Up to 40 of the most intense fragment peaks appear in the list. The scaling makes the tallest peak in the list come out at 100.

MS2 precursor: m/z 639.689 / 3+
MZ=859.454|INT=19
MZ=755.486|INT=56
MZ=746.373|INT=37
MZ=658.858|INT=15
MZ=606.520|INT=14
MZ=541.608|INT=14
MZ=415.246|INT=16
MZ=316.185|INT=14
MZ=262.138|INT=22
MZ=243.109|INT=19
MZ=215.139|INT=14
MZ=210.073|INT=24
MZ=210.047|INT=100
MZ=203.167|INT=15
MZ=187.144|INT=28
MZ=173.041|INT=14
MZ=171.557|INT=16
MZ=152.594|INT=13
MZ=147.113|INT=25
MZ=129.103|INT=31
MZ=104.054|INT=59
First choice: KLMLLGVMATINQELDK
Match probability: 90%
Calculated mass: 1916.0475 Da; Matched intensity: 44%; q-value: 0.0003; Protein: Translation initiation factor IF-2 (infB, P17889); Protein positions: 162-178; Neutral mass: 1916.045 Da; Order not shown by the fragments: K1-V7, M8-T10, N12-L15
Peak identities: 104.054 is imm. M; 129.103 is y_1-18; 147.113 is y_1; 262.138 is y_2; 746.373 is y_6; 755.486 is b_7; 859.454 is y_7

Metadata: The analysed material came from Bacillus subtilis subsp. subtilis str. 168. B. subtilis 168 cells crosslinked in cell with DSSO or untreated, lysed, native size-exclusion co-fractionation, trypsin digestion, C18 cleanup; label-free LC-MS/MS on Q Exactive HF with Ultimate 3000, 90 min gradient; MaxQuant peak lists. Conditions of this sample: strain: 168. The sample was digested using trypsin.